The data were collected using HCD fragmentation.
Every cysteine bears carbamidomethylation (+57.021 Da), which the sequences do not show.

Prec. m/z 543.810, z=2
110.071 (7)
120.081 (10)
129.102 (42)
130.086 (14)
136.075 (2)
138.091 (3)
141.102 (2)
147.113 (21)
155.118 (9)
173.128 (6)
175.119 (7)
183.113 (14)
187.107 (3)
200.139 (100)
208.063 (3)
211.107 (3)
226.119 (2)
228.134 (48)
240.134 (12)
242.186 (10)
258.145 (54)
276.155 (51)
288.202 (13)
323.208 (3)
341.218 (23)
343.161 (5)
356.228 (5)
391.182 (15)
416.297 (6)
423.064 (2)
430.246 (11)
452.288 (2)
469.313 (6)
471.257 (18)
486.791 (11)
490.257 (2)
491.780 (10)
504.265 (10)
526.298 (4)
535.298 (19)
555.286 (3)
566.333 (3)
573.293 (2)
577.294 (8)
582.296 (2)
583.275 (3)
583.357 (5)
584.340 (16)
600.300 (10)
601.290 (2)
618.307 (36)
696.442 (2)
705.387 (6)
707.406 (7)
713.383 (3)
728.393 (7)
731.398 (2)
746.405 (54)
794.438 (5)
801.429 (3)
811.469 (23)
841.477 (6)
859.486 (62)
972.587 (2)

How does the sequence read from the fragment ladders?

The 2+ precursor ion, m/z 543.810, has neutral mass 1085.605 Da.

For the y series, read from the C-terminus and start from water plus a proton (19.018):
y1 147.113: +128.095 = K
y2 276.155: +129.042 = E
y3 391.182: +115.027 = D
y4 504.265: +113.083 = L/I
y5 618.307: +114.042 = N
y6 746.405: +128.098 = K
y7 859.486: +113.081 = L/I
The gap from the last y ion to the whole peptide (MH+) is 227.13, which corresponds to a mass that would fit A + R, or L/I + N, or Q + V

From a start of one proton (1.007), the b ions read from the N-terminal end:
b2 228.134: +227.127 = a mass that would fit A + R, or L/I + N, or Q + V
b3 341.218: +113.084 = L/I
b4 469.313: +128.095 = K
b5 583.357: +114.044 = N
b6 696.442: +113.085 = L/I
b7 811.469: +115.027 = D
Last b -> MH+ - H2O (whole peptide): 257.13 = a mass that would fit A + W, or E + K, or R + T

These steps get as far as [227.127 Da]LKNLDEK, leaving the gaps open. I and L are not distinguished.

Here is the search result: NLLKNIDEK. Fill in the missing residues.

- NL: calculated 227.127, observed 227.127
Whole peptide: calculated 1085.608 Da, measured 1085.605.

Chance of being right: 99%
Fragment matches:
y1: 147.113
y2: 276.155
y3: 391.182
y4: 504.265
y5: 618.307
y6: 746.405
y7: 859.486
y7^2+: 430.246
y8^2+: 486.791
b2: 228.134
b3: 341.218
b4: 469.313
b5: 583.357
b6: 696.442
b7: 811.469
y1-H2O: 129.102
y1-NH3: 130.086
y2-H2O: 258.145
y5-H2O: 600.300
y5-NH3: 601.290
y6-H2O: 728.393
y7-H2O: 841.477
b2-NH3: 211.107
b3-H2O: 323.208
b4-NH3: 452.288
b5-NH3: 566.333
b7-NH3: 794.438
a2: 200.139
precursor-NH3^2+: 535.298
internal-LK: 242.186
internal-NID: 343.161
internal-LKN: 356.228
internal-KNID: 471.257